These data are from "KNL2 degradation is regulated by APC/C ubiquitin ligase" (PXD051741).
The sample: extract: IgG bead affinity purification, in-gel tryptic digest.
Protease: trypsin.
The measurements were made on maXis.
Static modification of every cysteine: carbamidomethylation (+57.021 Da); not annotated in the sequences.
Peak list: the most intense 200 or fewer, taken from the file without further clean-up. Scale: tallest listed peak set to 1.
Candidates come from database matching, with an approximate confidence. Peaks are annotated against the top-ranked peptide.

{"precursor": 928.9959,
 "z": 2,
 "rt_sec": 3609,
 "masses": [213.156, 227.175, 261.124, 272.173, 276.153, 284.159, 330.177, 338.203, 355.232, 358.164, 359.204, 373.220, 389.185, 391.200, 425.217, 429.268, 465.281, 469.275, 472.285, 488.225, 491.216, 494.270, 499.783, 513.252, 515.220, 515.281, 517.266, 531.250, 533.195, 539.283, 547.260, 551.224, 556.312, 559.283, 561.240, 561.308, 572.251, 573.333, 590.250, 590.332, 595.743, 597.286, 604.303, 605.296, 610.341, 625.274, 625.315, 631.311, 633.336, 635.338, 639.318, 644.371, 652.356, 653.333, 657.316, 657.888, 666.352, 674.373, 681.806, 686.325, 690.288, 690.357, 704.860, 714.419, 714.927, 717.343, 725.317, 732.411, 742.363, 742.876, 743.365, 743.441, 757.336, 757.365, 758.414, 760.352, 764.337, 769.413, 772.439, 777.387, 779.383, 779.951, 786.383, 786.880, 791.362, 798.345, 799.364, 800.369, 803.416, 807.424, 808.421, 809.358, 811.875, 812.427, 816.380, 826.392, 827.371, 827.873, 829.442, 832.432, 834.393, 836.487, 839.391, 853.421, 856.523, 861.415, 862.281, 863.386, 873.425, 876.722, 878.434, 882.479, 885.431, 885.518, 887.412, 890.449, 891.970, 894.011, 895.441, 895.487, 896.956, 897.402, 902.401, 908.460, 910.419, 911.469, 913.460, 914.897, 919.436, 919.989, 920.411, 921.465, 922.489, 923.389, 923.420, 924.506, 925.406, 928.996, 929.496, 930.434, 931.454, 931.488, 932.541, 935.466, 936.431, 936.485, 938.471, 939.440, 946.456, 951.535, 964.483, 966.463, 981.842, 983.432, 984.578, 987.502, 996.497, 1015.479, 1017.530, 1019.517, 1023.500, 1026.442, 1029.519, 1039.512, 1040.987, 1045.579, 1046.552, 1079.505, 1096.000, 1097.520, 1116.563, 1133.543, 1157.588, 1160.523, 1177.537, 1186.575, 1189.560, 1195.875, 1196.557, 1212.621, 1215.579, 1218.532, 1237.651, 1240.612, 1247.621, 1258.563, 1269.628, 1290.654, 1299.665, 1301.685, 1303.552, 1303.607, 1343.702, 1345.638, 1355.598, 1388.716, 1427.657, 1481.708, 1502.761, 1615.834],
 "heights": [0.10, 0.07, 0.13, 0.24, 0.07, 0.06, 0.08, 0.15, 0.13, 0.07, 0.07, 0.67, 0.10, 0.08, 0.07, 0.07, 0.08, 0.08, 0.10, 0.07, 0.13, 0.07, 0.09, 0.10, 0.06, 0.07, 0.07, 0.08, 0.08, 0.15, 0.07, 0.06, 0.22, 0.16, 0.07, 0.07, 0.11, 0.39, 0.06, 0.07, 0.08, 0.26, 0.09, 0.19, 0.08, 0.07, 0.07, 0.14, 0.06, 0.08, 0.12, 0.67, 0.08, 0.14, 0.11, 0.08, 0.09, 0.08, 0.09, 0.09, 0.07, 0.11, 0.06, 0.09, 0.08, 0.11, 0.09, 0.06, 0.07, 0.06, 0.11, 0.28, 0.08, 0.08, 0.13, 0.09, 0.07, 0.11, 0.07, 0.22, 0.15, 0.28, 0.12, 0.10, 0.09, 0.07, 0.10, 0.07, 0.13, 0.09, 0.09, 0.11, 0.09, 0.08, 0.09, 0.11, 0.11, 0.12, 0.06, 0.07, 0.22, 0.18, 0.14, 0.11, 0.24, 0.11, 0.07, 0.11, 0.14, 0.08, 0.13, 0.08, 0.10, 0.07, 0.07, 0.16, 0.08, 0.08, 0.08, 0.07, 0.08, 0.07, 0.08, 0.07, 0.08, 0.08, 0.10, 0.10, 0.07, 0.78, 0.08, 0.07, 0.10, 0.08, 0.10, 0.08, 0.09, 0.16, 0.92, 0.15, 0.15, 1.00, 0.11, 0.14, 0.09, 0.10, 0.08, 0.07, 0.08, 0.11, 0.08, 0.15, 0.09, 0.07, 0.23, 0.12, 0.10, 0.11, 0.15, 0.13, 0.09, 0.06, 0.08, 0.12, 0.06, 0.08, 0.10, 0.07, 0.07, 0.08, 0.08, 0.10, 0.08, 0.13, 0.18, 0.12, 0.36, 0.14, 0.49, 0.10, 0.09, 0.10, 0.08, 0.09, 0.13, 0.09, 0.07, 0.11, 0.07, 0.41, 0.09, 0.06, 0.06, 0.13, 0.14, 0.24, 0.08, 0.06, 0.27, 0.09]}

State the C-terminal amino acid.
Arginine [R].

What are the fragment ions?
919.989 is precursor-H2O^2+; 644.371 is y6; 373.220 is y3; 1301.685 is y12; 573.333 is y5; 743.441 is y7; 1502.761 is y14; 272.173 is y2; 1388.716 is y13; 856.523 is y8; 984.578 is y9; 556.312 is b5; 928.996 is precursor^2+; 338.203 is b3-NH3; 539.283 is b5-NH3; 873.425 is b8; 355.232 is b3; 743.365 is y14-NH3^2+; 472.285 is y4; 1615.834 is y15; 1097.520 is b10-NH3; 469.275 is b4; 742.876 is y14-H2O^2+

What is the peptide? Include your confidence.
QLLNSGMEQLVATVTPR (99%)

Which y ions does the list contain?
y2, y3, y4, y5, y6, y7, y8, y9, y12, y13, y14 and y15.

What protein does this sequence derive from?
Conserved oligomeric Golgi complex subunit 4 (COG4, Q8L838), residues 556 to 572; it is shared, with other genes numbering 2.

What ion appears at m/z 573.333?
The ion observed at m/z 573.333 is y5. It represents the last 5 residues (TVTPR), charge 1+.

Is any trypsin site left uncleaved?
No site was missed.